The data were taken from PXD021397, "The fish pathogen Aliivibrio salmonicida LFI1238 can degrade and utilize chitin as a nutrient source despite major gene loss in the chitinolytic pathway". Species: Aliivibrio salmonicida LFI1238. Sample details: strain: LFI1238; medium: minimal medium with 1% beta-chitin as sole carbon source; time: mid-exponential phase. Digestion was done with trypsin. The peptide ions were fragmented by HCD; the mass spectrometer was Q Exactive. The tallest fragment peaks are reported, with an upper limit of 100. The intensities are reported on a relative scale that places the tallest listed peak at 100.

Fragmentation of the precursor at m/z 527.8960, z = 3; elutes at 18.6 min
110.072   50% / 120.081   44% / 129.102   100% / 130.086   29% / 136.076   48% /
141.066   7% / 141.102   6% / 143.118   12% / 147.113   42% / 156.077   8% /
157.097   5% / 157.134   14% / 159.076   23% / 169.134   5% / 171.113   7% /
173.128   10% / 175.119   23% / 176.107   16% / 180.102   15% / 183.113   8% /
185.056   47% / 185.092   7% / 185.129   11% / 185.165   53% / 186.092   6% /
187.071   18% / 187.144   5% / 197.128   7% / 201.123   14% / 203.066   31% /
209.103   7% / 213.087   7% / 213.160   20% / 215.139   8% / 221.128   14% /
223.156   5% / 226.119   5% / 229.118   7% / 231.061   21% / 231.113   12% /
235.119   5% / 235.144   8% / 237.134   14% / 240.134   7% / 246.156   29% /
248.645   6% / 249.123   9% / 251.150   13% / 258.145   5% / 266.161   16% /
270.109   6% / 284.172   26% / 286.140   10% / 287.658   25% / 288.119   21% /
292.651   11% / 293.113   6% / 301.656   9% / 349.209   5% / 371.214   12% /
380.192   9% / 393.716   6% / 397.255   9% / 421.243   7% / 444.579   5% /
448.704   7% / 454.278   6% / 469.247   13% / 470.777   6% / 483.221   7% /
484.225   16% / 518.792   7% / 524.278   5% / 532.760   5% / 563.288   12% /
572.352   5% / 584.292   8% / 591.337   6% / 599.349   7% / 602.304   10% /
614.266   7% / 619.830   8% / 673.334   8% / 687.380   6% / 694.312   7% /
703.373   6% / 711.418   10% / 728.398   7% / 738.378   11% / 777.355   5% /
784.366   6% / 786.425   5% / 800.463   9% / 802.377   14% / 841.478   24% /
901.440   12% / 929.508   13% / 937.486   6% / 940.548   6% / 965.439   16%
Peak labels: 147.113 y1 | 284.172 y2 | 397.255 y3 | 673.334 y5 | 802.377 y6 | 965.439 y7 | 483.221 y7^2+ | 532.760 y8^2+ | 231.061 b2 | 129.102 y1-H2O | 130.086 y1-NH3 | 266.161 y2-H2O | 738.378 y6-CH4SO | 784.366 y6-H2O | 901.440 y7-CH4SO | 203.066 a2 | 270.109 internal-TGE-H2O | 286.140 internal-GEV | 288.119 internal-TGE | 110.072 H immonium | 136.076 Y immonium
Best candidate: DDTGEVYEEM[Oxidation]IHK, almost certain
PTMs: oxidation on M10 | Formula: C66H100N16O27S | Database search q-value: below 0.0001 | From protein: DNA-directed RNA polymerase subunit beta' (rpoC, B6ENR2) | Position in protein: 1180-1192 | Measured neutral mass: 1580.666 Da
Likely also present: IVLEHITTK (2+, m/z 527.32): 213.160 b2 | 349.209 y3 | 599.349 y5 | 728.398 y6 | 841.478 y7 | 940.548 y8